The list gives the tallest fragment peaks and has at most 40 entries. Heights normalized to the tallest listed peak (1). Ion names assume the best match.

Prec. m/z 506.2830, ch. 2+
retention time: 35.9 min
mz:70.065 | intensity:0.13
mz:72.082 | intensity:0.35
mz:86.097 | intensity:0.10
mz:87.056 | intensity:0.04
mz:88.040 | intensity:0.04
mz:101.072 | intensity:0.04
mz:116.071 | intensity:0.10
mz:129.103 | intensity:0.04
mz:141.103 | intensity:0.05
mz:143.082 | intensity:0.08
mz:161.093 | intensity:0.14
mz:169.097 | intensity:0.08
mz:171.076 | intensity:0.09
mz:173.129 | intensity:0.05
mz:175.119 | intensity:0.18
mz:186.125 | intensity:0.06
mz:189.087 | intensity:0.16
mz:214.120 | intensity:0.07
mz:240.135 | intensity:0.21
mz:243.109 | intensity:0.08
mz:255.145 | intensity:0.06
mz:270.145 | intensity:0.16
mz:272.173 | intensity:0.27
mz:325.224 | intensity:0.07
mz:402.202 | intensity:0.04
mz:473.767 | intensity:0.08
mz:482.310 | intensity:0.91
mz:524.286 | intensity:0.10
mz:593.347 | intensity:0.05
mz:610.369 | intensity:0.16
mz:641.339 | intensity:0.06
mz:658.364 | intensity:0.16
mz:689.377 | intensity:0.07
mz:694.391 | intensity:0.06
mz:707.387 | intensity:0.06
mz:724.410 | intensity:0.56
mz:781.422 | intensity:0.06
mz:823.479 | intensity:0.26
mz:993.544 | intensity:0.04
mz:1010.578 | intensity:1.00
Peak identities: 175.119 (y1 +R); 272.173 (y2 +P); 482.310 (y4 +PI); 610.369 (y5 +Q); 724.410 (y6 +N); 823.479 (y7 +V); 189.087 (b2 +ST); 402.202 (b4 +VN); 255.145 (y2-NH3); 593.347 (y5-NH3); 707.387 (y6-NH3); 171.076 (b2-H2O); 270.145 (b3-H2O); 161.093 (a2); 186.125 (int(VN-CO)); 214.120 (int(VN)); 243.109 (int(NQ)); 70.065 (immonium P); 72.082 (immonium V); 86.097 (immonium L/I); 87.056 (immonium N); 101.072 (immonium Q)
Proposed sequence: STVNQPIPR (prob. 0.99)
Mods: none
Elemental formula: C43H74N14O14
Calculated mass: 1010.5509 Da
Precursor error: +0.5 ppm
Explained intensity: 63%
Backbone bonds with an ion: 6 of 8
Protein match: RCC1 and BTB domain-containing protein 2 (RCBTB2, O95199)
Residues: 188-196
Residues the ladder does not order: S1-T2, P6-I7

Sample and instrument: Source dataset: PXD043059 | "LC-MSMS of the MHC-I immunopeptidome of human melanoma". Source organism: Homo sapiens. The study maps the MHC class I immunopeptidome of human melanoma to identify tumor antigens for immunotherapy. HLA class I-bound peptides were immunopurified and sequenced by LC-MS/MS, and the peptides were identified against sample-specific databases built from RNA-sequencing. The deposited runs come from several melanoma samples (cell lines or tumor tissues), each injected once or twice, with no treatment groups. Conditions of this sample: extract: MHC class I immunoprecipitated peptides. Note that the peptides were measured with no protease digestion. Instrument = orbitrap.